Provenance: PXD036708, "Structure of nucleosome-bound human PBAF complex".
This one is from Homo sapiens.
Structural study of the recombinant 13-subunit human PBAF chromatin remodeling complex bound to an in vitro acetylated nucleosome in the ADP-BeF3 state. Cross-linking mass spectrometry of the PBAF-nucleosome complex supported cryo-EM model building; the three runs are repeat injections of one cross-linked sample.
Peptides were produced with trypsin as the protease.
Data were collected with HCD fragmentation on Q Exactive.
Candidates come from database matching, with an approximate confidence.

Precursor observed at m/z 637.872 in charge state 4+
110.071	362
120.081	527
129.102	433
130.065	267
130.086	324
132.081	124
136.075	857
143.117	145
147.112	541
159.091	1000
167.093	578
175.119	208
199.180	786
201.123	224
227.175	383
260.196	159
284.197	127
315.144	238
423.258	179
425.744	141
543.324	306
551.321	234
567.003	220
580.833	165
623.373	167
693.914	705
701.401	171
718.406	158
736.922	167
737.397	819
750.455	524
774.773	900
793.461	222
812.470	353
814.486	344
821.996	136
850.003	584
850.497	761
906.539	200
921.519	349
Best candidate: LLGIH[Carbamidomethyl]TQTRPVIIQALWQYIK
Certainty: about even
Not ruled out: [Carbamidomethyl]-LLGIHTQTRPVIIQALWQYIK (less likely)
The fragments leave the site open.
Precursor neutral mass: 2547.459 Da
Labelled peaks, assuming the first: {"imm. W": 159.09, "y19^3+": 774.77, "imm. Y": 136.08, "y5": 737.40, "a2": 199.18, "b12^2+": 693.91, "b15^2+": 850.00, "y1": 147.11, "b13^2+": 750.46, "y1-18": 129.10, "b2": 227.18, "imm. H": 110.07, "y20^3+": 812.47, "b8": 921.52, "b14^2+": 814.49, "y1-17": 130.09, "b14^3+": 543.32, "internal WQ": 315.14, "y4": 551.32, "b15^3+": 567.00, "b16^2+": 906.54, "y3": 423.26, "y2": 260.20, "y6^2+": 425.74, "b3": 284.20}